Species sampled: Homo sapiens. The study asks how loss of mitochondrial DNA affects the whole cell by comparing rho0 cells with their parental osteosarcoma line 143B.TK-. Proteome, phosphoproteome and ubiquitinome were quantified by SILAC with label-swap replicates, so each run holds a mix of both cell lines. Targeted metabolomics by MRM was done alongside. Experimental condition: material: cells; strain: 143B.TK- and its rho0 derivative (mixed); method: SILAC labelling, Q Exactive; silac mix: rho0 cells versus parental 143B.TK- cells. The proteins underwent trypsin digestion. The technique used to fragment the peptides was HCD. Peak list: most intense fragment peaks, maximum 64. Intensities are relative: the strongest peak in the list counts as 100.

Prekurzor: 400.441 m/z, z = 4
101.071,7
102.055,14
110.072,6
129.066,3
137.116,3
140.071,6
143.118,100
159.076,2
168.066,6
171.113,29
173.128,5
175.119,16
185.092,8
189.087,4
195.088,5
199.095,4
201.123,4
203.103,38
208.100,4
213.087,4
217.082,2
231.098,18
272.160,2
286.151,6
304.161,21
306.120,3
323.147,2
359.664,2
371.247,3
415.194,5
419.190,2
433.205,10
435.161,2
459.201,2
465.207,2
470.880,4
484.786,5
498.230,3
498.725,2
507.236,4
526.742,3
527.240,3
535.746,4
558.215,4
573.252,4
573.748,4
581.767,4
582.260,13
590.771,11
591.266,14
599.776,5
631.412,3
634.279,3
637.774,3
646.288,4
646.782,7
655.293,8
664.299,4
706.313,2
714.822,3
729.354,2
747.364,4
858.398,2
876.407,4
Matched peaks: 101.07 -> imm. Q | 102.06 -> imm. E | 110.07 -> imm. H | 143.12 -> a2 | 171.11 -> b2 | 173.13 -> internal-VT-CO | 175.12 -> y1 | 195.09 -> internal-GH | 201.12 -> internal-VT | 203.10 -> internal-TE-CO | 208.10 -> y3-H2O^2 | 213.09 -> internal-TE-H2O | 231.10 -> internal-TE | 272.16 -> b3 | 286.15 -> y2-H2O | 304.16 -> y2 | 323.15 -> internal-QGH | 415.19 -> y3-H2O | 433.21 -> y3 | 498.23 -> y8-H2O^2 | 498.73 -> y8-NH3^2 | 507.24 -> y8^2 | 526.74 -> y9-H2O^2 | 527.24 -> y9-H2O^2 13C | 535.75 -> y9^2 | 590.77 -> y10-H2O^2 | 591.27 -> y10-NH3^2 | 599.78 -> y10^2 | 634.28 -> y5 | 655.29 -> y11-H2O^2 | 664.30 -> y11^2 | 706.31 -> b7-NH3 | 714.82 -> y12^2 | 729.35 -> y6-H2O | 747.36 -> y6 | 858.40 -> y7-H2O | 876.41 -> y7
Candidate: AVTEQGHELSNEER
Confidence in the match: secure, 99%
Could also be: none in contention
Mods: none
Molecular formula: C64H103N21O27
Explained intensity: 78%
Source protein: 14-3-3 protein beta/alpha (YWHAB, P31946)
Organism: Homo sapiens
Measured neutral mass: 1597.735 Da